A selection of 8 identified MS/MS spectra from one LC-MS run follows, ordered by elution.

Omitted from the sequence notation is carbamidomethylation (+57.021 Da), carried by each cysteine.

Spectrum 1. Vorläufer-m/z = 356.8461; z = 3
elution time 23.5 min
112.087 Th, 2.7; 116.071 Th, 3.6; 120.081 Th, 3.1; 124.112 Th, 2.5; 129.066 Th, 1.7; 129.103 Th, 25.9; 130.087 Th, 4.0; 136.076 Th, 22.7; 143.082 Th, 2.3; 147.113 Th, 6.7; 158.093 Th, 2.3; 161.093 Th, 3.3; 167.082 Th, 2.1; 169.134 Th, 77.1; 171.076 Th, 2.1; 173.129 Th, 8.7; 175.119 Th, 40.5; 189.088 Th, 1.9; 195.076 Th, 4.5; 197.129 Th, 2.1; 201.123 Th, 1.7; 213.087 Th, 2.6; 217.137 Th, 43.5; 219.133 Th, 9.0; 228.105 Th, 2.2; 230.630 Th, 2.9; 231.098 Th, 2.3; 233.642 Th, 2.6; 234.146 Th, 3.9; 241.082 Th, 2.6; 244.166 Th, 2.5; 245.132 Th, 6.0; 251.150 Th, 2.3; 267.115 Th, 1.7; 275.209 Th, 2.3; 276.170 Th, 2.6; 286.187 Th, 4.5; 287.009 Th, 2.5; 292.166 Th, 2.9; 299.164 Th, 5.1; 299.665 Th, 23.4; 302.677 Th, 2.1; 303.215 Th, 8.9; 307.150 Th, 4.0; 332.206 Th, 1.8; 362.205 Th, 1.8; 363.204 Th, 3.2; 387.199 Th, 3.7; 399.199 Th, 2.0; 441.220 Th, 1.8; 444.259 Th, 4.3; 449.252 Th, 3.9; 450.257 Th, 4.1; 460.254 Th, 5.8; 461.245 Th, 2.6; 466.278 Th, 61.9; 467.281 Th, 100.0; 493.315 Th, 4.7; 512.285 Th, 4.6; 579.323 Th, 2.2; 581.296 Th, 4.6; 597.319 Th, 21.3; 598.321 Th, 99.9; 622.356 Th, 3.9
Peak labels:
y1 147.113
y2 275.209
y4 493.315
y5 622.356
y6^2+ 362.205
y1-H2O 129.103
y1-NH3 130.087
y5-H2O^2+ 302.677
y8-H2O^2+ 461.245
b2-H2O 241.082
a2 231.098
imm F 120.081
Peptide call: EESTEAFKK
Estimated probability: 0.90
Modifications: none | Precursor error: +2.8 ppm | Backbone bonds with an ion: 5 of 8 | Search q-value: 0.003 | Protein match: Juvenile hormone diol kinase (JHDK, Q6URH4) | Neutral mass: 1067.516 Da

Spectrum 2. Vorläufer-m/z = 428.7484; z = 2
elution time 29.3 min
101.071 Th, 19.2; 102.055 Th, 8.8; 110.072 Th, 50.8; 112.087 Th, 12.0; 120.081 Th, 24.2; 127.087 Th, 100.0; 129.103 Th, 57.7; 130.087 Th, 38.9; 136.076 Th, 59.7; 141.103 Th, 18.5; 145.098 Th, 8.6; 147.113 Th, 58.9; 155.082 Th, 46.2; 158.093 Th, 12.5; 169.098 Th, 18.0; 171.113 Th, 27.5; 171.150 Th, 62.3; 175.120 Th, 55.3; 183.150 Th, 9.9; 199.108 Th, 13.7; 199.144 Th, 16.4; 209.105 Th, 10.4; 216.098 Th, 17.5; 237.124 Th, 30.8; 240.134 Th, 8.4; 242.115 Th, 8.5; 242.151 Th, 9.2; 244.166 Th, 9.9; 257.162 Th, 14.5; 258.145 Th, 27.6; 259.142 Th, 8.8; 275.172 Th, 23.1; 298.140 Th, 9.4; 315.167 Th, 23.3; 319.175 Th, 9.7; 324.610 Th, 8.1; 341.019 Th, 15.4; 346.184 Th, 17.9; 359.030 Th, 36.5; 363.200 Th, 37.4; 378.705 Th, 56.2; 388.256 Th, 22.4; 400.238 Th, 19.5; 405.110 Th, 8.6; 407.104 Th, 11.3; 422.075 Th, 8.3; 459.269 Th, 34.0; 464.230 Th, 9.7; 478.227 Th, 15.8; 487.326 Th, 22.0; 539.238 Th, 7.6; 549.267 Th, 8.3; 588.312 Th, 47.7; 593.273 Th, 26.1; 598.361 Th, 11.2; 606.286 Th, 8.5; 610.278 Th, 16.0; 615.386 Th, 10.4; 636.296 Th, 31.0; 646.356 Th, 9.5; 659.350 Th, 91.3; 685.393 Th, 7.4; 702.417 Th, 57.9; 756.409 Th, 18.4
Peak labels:
y1 147.113
y2 275.172
y3 388.256
y4 487.326
y4^2+ 244.166
y5 615.386
y6 702.417
y7^2+ 400.238
b2 155.082
b3 242.115
y1-H2O 129.103
y1-NH3 130.087
y2-H2O 257.162
y2-NH3 258.145
y5-NH3 598.361
y6-NH3 685.393
a2 127.087
int. SQV 315.167
imm Q 101.071
Peptide call: GPSQVIQK
Estimated probability: 0.99
Modifications: none | Precursor error: +1.0 ppm | Backbone bonds with an ion: 7 of 7 | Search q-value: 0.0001 | Protein match: Phosphoribosylformylglycinamidine synthase (A0A8R1WNH8) | Neutral mass: 855.482 Da
Another precursor seems to contribute: TPAELGNR (2+), giving y1 175.120, b2 199.108, y3 346.184, y4 459.269, y5 588.312, y6 659.350

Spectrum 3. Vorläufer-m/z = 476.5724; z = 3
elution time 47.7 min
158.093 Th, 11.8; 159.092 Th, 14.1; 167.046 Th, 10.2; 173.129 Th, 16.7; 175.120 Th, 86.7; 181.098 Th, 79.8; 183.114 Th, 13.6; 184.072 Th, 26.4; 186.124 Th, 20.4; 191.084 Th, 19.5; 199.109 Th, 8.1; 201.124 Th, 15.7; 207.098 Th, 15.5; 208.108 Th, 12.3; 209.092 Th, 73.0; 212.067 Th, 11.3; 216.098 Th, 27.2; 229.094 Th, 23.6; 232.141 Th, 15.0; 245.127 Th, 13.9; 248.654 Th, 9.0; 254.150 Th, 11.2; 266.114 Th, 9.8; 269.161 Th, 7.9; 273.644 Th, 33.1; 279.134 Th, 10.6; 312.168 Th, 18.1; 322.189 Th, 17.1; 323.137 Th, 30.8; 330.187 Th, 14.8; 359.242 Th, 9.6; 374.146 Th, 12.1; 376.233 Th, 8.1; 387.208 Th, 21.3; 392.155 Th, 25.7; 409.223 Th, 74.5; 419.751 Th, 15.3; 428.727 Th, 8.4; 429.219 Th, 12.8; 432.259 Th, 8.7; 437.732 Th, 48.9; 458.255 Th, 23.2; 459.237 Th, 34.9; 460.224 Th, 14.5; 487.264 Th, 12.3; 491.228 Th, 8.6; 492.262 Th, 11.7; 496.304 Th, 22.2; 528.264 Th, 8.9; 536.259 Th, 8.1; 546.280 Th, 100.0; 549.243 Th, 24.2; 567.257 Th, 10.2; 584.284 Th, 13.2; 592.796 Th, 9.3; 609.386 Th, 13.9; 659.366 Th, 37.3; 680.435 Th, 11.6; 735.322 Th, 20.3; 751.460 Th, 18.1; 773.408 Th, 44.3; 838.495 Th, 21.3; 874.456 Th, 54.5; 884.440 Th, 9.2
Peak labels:
y1 175.120
y2 322.189
y3 409.223
y4 546.280
y4^2+ 273.644
y5 659.366
y5^2+ 330.187
y6 773.408
y6^2+ 387.208
y7 874.456
y7^2+ 437.732
y8^2+ 487.264
y1-NH3 158.093
y7-H2O^2+ 428.727
y7-NH3^2+ 429.219
y10-NH3^2+ 592.796
b2-H2O 209.092
b3-H2O 323.137
a2 199.109
int. VT-CO 173.129
int. VT-H2O 183.114
int. VT 201.124
int. TN 216.098
int. NN 229.094
Peptide call: EPNNVTNLHSFR
Estimated probability: 0.99
Modifications: none | Precursor error: +0.0 ppm | Backbone bonds with an ion: 8 of 11 | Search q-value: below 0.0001 | Protein match: Large ribosomal subunit protein eL28 (RpL28, Q5UAR0) | Neutral mass: 1426.695 Da

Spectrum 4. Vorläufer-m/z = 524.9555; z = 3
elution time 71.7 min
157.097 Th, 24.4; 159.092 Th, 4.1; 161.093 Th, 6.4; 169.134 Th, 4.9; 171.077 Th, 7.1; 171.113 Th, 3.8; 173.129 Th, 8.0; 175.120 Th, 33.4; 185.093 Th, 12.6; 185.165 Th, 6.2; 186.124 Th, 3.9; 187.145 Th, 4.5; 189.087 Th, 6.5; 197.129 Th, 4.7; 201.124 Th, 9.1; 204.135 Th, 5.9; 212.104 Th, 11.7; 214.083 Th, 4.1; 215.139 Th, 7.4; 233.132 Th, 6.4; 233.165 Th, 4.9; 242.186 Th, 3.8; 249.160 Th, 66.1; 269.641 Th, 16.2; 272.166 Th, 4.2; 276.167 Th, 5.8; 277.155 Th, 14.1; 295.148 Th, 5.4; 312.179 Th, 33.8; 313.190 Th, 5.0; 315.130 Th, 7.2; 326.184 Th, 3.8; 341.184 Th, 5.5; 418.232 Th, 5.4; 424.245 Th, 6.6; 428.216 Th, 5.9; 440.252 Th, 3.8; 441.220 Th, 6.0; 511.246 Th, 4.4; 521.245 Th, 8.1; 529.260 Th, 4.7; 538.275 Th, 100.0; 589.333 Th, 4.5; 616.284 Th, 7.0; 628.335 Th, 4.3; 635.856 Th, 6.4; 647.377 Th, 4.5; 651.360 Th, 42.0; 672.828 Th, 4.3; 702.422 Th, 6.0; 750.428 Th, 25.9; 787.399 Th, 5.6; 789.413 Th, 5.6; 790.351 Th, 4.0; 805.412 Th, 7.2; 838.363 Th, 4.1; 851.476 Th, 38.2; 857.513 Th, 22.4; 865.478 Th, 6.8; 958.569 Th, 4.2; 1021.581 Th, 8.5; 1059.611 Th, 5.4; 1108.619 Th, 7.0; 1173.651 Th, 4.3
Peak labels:
y1 175.120
y2 312.179
y3 441.220
y4 538.275
y4^2+ 269.641
y5 651.360
y5^2+ 326.184
y6 750.428
y7 851.476
y9 1021.581
y10 1108.619
b2 277.155
y4-NH3 521.245
b8-H2O 805.412
a2 249.160
int. TS-CO 161.093
int. TS-H2O 171.077
int. GL 171.113
int. TV-CO 173.129
int. LT-CO 187.145
int. TS 189.087
int. LT-H2O 197.129
int. TV 201.124
int. LT 215.139
Peptide call: YLTSSGLTVLPEHR
Estimated probability: 0.90
Modifications: none | Precursor error: +8.8 ppm | Backbone bonds with an ion: 10 of 13 | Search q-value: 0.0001 | Protein match: N-acetyltransferase domain-containing protein (101737875, A0A8R2HT13) | Neutral mass: 1571.845 Da

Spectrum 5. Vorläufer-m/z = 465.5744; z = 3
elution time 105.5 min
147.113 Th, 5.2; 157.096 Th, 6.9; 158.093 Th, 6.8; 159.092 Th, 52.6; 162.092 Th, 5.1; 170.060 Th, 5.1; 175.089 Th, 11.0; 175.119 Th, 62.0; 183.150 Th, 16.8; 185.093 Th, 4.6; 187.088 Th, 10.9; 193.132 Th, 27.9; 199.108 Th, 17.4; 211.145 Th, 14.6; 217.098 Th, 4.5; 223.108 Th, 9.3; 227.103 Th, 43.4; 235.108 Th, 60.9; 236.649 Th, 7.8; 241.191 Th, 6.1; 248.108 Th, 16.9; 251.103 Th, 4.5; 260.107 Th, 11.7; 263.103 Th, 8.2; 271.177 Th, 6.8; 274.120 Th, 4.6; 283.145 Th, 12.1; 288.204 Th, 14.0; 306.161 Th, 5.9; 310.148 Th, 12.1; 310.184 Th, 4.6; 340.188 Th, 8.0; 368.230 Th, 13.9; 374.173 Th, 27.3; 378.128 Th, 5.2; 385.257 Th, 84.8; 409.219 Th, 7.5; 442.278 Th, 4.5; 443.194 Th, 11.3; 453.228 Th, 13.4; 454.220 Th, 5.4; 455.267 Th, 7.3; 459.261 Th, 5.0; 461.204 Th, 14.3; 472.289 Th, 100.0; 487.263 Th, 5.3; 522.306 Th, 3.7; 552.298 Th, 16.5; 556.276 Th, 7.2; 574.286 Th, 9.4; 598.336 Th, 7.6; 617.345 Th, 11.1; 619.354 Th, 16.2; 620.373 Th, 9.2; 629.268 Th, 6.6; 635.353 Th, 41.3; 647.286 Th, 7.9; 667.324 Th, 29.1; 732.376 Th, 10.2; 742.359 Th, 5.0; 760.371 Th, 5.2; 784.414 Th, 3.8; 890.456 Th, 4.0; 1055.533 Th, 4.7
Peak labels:
y1 175.119
y2 288.204
y3 385.257
y3^2+ 193.132
y4 472.289
y4^2+ 236.649
y5 635.353
y8 1055.533
b2 211.145
b3 340.188
b5 574.286
b6 760.371
y1-NH3 158.093
y2-NH3 271.177
y3-NH3 368.230
y4-NH3 455.267
y5-H2O 617.345
y7-H2O 890.456
b5-H2O 556.276
b6-H2O 742.359
a2 183.150
a6 732.376
int. SP-CO 157.096
int. SP 185.093
int. PE-CO 199.108
int. FS-H2O 217.098
int. YS-CO 223.108
int. PE 227.103
int. FS 235.108
int. YS 251.103
int. SW 274.120
int. PEF 374.173
int. PEFS 461.204
int. PEFSW 647.286
imm W 159.092
Peptide call: IPEFSWYSPLR
Estimated probability: 0.99
Modifications: none | Precursor error: -1.2 ppm | Backbone bonds with an ion: 8 of 10 | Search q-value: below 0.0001 | Neutral mass: 1393.701 Da

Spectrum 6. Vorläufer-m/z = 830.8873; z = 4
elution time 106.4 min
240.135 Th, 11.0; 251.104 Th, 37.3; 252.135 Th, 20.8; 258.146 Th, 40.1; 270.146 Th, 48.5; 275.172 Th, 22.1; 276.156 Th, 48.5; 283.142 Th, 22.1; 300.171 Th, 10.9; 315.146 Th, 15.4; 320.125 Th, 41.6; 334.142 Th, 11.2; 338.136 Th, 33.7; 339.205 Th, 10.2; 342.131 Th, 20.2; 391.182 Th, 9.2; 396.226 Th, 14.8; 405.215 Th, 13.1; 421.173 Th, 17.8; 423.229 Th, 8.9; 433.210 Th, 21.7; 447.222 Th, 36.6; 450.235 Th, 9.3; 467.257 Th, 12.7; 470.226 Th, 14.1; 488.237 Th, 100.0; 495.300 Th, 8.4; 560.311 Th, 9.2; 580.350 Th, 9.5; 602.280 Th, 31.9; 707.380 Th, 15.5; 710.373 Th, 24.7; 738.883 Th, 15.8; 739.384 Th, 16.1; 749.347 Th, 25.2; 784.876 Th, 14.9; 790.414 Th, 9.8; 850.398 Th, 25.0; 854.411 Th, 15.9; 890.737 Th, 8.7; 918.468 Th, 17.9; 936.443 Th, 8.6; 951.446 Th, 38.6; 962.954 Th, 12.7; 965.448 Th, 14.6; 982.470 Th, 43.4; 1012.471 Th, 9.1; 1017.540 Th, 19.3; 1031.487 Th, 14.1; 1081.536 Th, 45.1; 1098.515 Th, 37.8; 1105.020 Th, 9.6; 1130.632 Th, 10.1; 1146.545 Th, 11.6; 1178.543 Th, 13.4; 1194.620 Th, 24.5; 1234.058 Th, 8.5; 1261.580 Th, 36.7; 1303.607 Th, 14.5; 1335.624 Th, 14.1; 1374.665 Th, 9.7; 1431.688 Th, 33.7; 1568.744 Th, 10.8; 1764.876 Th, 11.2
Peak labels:
y2 276.156
y3 391.182
y4 488.237
y5 602.280
y6 749.347
y7 850.398
y8 951.446
y9 1098.515
y10 1261.580
y11 1374.665
y12 1431.688
y13 1568.744
y13^2+ 784.876
y15 1764.876
y16^2+ 962.954
y17^2+ 1031.487
y18^2+ 1105.020
y19^2+ 1178.543
y21^3+ 890.737
y2-H2O 258.146
y4-H2O 470.226
y20-NH3^2+ 1234.058
b3-H2O 270.146
b4-H2O 433.210
int. SY 251.104
int. IW 300.171
int. WQ 315.146
int. SYS-H2O 320.125
int. SYS 338.136
int. PDE 342.131
Peptide call: VTSYSIWQM[Oxidation]FHCPVHGLYFTTFNPDEK
Estimated probability: 0.99
Modifications: oxidation on M9 | Precursor error: +2.8 ppm | Backbone bonds with an ion: 18 of 26 | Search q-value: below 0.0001 | Protein match: Ommochrome-binding protein-like (A0A8R2QZG2) | Neutral mass: 3319.520 Da
Another precursor seems to contribute: LAGPQLVQM[Oxidation]FIGDGAK (2+), giving y3 275.172, b4 339.205, y5 447.222, y6 560.311, b6 580.350, y7 707.380, y8 854.411, y9 982.470, y10 1081.536, y11 1194.620

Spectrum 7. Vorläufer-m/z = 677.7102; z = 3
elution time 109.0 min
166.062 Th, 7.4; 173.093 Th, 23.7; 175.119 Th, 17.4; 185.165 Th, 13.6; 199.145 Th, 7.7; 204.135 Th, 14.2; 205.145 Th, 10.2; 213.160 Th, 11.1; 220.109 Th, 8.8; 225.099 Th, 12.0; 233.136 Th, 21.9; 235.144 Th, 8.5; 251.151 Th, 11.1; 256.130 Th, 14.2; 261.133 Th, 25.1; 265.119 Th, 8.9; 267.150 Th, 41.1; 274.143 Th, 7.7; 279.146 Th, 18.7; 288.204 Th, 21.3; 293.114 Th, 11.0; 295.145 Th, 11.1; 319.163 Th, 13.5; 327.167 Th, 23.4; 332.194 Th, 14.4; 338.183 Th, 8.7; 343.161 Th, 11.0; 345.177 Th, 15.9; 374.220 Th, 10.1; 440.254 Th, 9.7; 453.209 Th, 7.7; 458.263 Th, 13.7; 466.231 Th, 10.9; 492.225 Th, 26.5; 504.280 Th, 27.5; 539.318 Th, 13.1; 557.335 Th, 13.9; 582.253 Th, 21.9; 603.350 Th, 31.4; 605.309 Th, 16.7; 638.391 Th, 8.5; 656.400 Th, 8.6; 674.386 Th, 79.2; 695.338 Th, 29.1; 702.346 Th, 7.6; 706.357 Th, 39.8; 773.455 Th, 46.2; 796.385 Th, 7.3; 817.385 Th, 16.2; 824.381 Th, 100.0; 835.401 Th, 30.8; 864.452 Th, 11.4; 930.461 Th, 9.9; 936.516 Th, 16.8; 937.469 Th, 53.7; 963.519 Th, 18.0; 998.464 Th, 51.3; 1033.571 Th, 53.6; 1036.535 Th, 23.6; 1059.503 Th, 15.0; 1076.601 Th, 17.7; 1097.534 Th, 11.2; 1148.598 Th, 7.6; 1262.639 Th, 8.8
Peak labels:
y1 175.119
y2 288.204
y4 504.280
y5 603.350
y6 674.386
y7 773.455
y8 936.516
y9 1033.571
y10 1148.598
y11 1262.639
b2 173.093
b3 274.143
b4 345.177
b5 458.263
b6 557.335
b7 656.400
b3-H2O 256.130
b4-H2O 327.167
b5-H2O 440.254
b6-H2O 539.318
b7-H2O 638.391
int. LND 343.161
Peptide call: TATAIVVLNDPYVAVSEIR
Estimated probability: 0.99
Modifications: none | Precursor error: +2.0 ppm | Backbone bonds with an ion: 16 of 18 | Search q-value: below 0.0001 | Protein match: DNA/RNA non-specific endonuclease domain-containing protein (A0A8R1WHH6) | Neutral mass: 2030.109 Da
Another precursor seems to contribute: SHLDELEIVYETLCNAK (3+), giving b2 225.099, y3 332.194, b3 338.183, b4 453.209, y4 492.225, b5 582.253, y5 605.309, b6 695.338, y6 706.357, b7 824.381, y7 835.401, b8 937.469, y8 998.464, b9 1036.535, y9 1097.534

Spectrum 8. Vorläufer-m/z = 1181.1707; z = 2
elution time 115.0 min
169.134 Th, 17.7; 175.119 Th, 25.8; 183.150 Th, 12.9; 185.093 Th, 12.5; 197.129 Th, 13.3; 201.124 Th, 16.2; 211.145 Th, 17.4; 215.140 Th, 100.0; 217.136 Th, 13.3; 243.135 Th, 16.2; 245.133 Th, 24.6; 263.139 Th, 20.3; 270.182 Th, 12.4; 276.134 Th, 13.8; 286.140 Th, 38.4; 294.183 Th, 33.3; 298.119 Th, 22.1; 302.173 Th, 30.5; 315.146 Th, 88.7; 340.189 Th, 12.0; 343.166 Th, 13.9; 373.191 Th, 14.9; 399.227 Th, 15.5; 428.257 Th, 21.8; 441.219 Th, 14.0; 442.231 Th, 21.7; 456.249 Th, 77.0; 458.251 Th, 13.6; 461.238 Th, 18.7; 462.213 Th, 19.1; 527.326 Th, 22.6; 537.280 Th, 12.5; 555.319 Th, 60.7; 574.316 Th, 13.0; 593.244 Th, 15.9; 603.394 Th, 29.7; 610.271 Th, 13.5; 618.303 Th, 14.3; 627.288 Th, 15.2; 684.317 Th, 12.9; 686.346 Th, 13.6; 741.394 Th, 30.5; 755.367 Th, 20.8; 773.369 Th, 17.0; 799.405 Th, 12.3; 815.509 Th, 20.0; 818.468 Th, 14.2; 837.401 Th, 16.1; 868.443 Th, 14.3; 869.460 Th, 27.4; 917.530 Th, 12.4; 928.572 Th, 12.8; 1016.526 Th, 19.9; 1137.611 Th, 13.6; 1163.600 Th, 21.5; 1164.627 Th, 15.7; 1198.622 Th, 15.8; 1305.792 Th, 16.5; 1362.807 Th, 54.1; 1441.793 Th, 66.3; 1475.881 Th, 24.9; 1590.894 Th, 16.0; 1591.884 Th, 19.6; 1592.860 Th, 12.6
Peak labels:
y9 815.509
y10 928.572
y13 1305.792
y14 1362.807
y15 1475.881
b2 201.124
b8 773.369
b7-H2O 684.317
b8-H2O 755.367
b9-H2O 868.443
Peptide call: SIADSVEALIGTYLLSGGILAAVK
Estimated probability: 0.90
Modifications: none | Precursor error: +2.8 ppm | Backbone bonds with an ion: 7 of 23 | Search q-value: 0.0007 | Neutral mass: 2360.327 Da

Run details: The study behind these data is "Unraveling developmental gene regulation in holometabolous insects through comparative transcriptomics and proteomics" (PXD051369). The sample material stems from Bombyx mori. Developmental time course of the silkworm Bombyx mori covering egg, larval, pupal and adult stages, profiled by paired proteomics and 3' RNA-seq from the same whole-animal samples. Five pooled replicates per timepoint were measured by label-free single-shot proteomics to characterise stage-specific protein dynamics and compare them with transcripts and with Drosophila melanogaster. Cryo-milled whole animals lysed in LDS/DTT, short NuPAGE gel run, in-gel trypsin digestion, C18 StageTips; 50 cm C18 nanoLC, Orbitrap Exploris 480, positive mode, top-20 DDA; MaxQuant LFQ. Conditions of this sample: material: whole animal; time: pupa, day 3 post-pupation; stage: pupa. Protease for the digest: trypsin. Fragmentation: HCD; instrument: Orbitrap Exploris 480.